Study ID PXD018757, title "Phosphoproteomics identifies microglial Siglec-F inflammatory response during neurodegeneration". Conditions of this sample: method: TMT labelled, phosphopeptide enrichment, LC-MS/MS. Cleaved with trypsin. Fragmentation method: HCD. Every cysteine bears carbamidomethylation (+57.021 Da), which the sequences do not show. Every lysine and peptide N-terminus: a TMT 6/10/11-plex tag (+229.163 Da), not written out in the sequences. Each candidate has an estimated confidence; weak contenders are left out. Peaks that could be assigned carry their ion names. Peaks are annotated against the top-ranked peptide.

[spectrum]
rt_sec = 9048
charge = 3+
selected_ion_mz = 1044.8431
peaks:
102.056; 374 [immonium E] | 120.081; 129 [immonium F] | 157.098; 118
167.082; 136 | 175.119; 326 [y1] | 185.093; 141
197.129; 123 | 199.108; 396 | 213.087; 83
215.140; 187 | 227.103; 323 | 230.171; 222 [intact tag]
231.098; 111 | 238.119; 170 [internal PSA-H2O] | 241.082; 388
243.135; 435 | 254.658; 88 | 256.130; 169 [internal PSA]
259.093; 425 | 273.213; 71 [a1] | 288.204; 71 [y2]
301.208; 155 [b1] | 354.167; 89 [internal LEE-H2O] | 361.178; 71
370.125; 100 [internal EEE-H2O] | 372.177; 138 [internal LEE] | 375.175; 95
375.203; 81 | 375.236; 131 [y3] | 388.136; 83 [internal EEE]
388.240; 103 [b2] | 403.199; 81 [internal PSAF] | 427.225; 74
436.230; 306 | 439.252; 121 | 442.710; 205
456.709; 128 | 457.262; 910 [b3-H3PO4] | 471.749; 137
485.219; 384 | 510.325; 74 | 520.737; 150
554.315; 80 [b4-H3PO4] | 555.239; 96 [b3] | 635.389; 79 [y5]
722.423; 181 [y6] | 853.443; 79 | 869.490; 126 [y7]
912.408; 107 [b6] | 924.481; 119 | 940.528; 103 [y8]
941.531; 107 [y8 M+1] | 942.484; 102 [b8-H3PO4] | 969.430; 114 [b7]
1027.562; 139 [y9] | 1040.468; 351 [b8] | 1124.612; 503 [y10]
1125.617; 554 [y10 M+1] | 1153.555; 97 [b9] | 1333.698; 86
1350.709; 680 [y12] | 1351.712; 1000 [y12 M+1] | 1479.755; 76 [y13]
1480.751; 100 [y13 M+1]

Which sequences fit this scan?
ASS(+79.97)PPYGALEEELEPEPSAFSFLSLR
Reliability: very high

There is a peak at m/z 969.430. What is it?
m/z 969.430 corresponds to b7, i.e. the first 7 residues (ASSPPYG), charge 1+.

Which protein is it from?
Spermatogenesis-associated protein 2-like protein (Spata2l, Q8BNN1), residues 287 to 312.

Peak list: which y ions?
y1, y2, y3, y5, y6, y7, y8, y9, y10, y12 and y13.

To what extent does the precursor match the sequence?
The mass error is +4.2 ppm, as the calculated m/z is 1044.8387.